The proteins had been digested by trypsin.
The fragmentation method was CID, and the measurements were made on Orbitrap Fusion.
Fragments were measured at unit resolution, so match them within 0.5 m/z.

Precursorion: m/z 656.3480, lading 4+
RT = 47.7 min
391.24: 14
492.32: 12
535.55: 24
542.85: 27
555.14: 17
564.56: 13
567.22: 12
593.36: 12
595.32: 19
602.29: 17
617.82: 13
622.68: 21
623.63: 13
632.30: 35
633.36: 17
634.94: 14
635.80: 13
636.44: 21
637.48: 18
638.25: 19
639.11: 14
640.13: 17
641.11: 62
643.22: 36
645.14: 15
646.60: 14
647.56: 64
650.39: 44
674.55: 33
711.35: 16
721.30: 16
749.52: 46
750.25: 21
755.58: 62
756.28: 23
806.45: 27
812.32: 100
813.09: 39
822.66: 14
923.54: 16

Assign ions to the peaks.
391.24 y3; 492.32 y4; 593.36 y5; 650.39 y6; 721.30 y7; 923.54 y9; 674.55 y19^3+; 755.58 y21^3+; 812.32 y23^3+; 602.29 b6; 749.52 b7; 634.94 b18^3+; 711.35 y14^2+ or b21^3+; 822.66 y8 or y16-18^2+

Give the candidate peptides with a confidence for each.
1) TSGIQDFPDLKGKNVVTTAGTTSER (99%)